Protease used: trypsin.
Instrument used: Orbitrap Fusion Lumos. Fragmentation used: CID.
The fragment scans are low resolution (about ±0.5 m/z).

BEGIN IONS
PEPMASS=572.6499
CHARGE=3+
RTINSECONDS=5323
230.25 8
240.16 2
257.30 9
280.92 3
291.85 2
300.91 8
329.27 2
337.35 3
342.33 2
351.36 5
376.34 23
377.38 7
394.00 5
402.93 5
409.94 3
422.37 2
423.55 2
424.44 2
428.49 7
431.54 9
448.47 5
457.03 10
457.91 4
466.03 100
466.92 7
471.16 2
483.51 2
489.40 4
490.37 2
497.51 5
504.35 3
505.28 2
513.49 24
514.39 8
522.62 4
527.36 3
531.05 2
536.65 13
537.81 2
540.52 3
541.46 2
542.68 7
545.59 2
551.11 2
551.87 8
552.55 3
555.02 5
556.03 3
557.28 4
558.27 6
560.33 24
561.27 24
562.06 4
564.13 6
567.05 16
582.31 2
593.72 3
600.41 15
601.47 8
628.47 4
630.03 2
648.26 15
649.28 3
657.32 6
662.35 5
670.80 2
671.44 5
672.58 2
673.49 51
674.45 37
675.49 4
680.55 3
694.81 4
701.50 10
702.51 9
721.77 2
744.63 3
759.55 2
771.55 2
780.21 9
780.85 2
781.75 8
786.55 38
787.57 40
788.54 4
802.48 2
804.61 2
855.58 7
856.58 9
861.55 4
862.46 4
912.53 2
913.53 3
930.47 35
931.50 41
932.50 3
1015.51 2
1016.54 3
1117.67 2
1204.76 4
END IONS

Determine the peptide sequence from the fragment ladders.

Precursor m/z 572.6499, charge 3+, neutral mass 1714.928 Da.

The y-ion series, read from the C-terminus, with a start of 19.018 (water plus a proton):
y1 376.34: +357.32 = K(+229.16)
y2 513.49: +137.15 = H
y3 600.41: +86.92 = S
y4 701.50: +101.09 = T
y5 861.55: +160.05 = C(+57.02)
y 930.47: +68.92 = an unassigned stretch
Going from the last y ion to the whole peptide (MH+): 785.47 = an unassigned stretch

b-ion ladder, read starting at the N-terminus, from a single proton (1.007):
b1 329.27: +328.26 = V with the terminal +229.16
b2 489.40: +160.13 = C(+57.02)
b3 560.33: +70.93 = A
b4 673.49: +113.16 = L/I
b5 786.55: +113.06 = L/I
b 855.58: +69.03 = an unassigned stretch
b 1015.51: +159.93 = C(+57.02)

Result: (+229.16)-VC(+57.02)ALL{69.03}C(+57.02)TSHK(+229.16), incomplete where a mass is shown. L is written for L/I.

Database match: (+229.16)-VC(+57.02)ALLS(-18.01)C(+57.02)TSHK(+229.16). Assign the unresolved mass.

The gap of 69.03 is S(-18.01), calculated 69.021.
Its calculated mass is 1714.926 Da, and the precursor gives 1714.928.

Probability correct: 90%
Assignments: 466.03 (y6++) | 673.49 (b4) | 786.55 (b5) | 930.47 (y6) | 560.33 (b3) | 513.49 (y2) | 376.34 (y1) | 567.05 (p-H2O+++) | 600.41 (y3) | 701.50 (y4) | 457.03 (y6-H2O++) | 257.30 (y2++) | 431.54 (y5++) | 300.91 (y3++) | 514.39 (y2 isotope) | 855.58 (b6) | 377.38 (y1 isotope) | 861.55 (y5) | 489.40 (b2) | 1015.51 (b7) | 329.27 (b1)